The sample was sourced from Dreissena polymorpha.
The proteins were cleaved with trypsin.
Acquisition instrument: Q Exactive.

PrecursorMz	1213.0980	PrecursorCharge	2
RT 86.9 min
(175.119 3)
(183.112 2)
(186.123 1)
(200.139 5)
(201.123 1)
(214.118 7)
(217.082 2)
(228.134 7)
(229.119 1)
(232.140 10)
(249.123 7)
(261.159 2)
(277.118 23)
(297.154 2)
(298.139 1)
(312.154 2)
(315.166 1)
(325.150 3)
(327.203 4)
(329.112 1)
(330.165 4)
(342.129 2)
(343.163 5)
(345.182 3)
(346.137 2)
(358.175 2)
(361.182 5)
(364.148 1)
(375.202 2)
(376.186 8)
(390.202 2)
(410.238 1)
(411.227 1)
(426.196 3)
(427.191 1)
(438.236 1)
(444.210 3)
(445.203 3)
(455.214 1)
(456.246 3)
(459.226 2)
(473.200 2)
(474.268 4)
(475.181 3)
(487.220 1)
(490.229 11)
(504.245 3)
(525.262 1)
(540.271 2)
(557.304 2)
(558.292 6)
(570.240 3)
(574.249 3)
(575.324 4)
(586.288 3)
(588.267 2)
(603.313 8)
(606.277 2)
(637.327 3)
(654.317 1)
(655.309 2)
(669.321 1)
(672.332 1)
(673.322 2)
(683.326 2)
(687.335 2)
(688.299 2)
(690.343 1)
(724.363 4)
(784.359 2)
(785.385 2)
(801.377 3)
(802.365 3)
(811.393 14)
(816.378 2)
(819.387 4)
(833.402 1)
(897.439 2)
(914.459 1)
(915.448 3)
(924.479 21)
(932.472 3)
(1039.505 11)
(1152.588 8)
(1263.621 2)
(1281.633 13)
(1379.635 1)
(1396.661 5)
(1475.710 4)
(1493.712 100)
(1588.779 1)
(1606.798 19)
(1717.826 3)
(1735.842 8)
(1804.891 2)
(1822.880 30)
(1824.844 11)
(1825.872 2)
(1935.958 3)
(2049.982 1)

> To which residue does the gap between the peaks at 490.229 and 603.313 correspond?
The gap comes to 113.084. The residue that fits is leucine or isoleucine (L/I), residue mass 113.084.

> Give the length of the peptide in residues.
21 residues in total.

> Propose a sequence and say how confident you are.
FEVNISELPDEIDISSYIEGR, probability 0.99

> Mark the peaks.
175.12  y1
183.11  internal IS-H2O
186.12  internal VN-CO
200.14  internal NI-CO
201.12  internal IS
214.12  internal VN
217.08  internal SE
228.13  internal NI
229.12  internal EV
232.14  y2
249.12  a2
277.12  b2
297.15  internal NIS-H2O
312.15  internal ISE-H2O
315.17  internal NIS
325.15  internal EVN-H2O
327.20  internal VNI
330.17  internal ISE
342.13  internal PDE
343.16  internal EVN
358.18  b3-H2O
361.18  y3
376.19  b3
444.21  internal NISE
455.21  internal ELPD
456.25  internal EVNI
473.20  b4-NH3
474.27  y4
490.23  b4
570.24  internal PDEID
586.29  b5-NH3
603.31  b5
637.33  y5
672.33  b6-H2O
673.32  b6-NH3
683.33  internal PDEIDI
690.34  b6
724.36  y6
801.38  b7-H2O
802.37  b7-NH3
811.39  y7
819.39  b7
914.46  b8-H2O
915.45  b8-NH3
924.48  y8
932.47  b8
1039.51  y9
1152.59  y10
1263.62  y11-H2O
1281.63  y11
1379.64  y12-NH3
1396.66  y12
1475.71  y13-H2O
1493.71  y13
1588.78  y14-H2O
1606.80  y14
1717.83  y15-H2O
1735.84  y15
1822.88  y16
1935.96  y17
2049.98  y18

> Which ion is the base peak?
The ion y13 accounts for m/z 1493.712: the last 13 residues (PDEIDISSYIEGR), charge 1+.

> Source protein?
RNA helicase (DPMN_152144, A0A9D4J747), residues 454 to 474.

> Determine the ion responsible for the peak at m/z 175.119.
The ion y1 accounts for m/z 175.119: the last residue (R), charge 1+.